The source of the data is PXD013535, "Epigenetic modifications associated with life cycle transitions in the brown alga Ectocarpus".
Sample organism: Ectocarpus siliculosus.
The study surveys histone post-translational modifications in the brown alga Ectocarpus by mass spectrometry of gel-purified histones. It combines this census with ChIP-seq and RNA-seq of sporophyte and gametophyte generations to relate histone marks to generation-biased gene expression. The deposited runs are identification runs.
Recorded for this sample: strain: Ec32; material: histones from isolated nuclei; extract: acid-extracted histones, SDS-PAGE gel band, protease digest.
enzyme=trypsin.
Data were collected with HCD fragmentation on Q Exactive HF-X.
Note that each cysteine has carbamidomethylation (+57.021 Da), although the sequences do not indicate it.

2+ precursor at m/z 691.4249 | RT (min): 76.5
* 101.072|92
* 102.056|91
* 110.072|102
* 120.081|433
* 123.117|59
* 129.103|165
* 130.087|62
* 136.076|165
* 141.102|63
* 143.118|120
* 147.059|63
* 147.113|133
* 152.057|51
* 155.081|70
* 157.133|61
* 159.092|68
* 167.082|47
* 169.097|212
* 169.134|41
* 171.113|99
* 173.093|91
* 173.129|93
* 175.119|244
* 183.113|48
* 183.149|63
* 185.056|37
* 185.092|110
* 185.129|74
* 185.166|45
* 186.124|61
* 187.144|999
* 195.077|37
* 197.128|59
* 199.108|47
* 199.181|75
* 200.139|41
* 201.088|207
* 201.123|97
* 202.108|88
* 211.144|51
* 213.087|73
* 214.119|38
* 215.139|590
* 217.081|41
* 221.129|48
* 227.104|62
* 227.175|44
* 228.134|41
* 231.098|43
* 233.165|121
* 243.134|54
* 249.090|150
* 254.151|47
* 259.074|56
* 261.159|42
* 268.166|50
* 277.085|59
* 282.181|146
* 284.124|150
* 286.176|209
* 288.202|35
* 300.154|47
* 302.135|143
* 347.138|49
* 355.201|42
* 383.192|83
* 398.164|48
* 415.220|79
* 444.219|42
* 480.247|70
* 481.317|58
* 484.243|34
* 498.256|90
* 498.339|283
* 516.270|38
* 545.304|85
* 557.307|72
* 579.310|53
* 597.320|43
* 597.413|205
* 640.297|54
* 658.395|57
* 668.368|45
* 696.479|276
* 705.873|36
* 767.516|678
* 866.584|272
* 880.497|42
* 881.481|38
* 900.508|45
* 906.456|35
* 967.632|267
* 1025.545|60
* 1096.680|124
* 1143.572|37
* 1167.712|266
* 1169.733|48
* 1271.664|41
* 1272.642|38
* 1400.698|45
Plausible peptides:
- TIAETVAVVPILR [firm, 99%]
Mods: none; Elemental formula: C63H112N16O18; Theoretical neutral mass: 1380.8341 Da; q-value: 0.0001; Neutral mass: 1380.835 Da; Residues whose order the peaks leave open: T1-I2, P10-I11
What each peak is: 102.056 is imm. E; 143.118 is int VA-CO; 157.133 is int IA-CO; 171.113 is int VA; 173.093 is int AE-CO; 173.129 is int TV-CO; 175.119 is y(1); 183.113 is int TV-H2O; 183.149 is int PI-CO; 185.129 is int IA; 187.144 is a(2); 197.128 is b(2)-H2O; 199.181 is int IL-CO; 201.088 is int AE; 201.123 is int TV; 211.144 is int PI; 213.087 is int ET-H2O; 215.139 is b(2); 227.175 is int IL; 231.098 is int ET; 268.166 is b(3)-H2O; 284.124 is int AET-H2O; 286.176 is b(3); 288.202 is y(2); 302.135 is int AET; 415.220 is b(4); 481.317 is y(4)-NH3; 498.256 is b(5)-H2O; 498.339 is y(4); 516.270 is b(5); 597.320 is b(6)-H2O; 597.413 is y(5); 668.368 is b(7)-H2O; 696.479 is y(6); 767.516 is y(7); 866.584 is y(8); 967.632 is y(9); 1096.680 is y(10); 1167.712 is y(11)